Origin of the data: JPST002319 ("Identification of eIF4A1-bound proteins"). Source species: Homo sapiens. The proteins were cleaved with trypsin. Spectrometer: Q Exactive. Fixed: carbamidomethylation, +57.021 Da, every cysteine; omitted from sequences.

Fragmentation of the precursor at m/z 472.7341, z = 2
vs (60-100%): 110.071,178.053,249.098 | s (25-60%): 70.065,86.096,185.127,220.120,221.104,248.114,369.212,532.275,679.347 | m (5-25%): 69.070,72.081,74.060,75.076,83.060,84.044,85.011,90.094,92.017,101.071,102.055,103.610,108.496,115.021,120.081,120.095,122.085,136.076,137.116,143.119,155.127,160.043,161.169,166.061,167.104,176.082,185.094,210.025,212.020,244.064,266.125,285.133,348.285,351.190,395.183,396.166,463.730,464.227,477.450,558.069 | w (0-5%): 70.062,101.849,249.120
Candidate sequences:
  QHFYPSR[Label:13C(6)15N(4)] | 98%
Modified residues: a heavy SILAC label on R7
Share of listed intensity explained: 47%
Bonds covered: 4 of 6
Taxon: Homo sapiens
Precursor neutral mass: 943.454 Da
Order taken from the database: Q1-H2, P5-S6
Peak labels: 185.127 y1; 369.212 y3; 532.275 y4; 679.347 y5; 266.125 b2; 248.114 b2-H2O; 249.098 b2-NH3; 395.183 b3-H2O; 396.166 b3-NH3; 101.071 a1; 463.730 parent-H2O++; 285.133 int(HF); 70.065 imm. P; 84.044 imm. Q-NH3; 110.071 imm. H; 120.081 imm. F; 136.076 imm. Y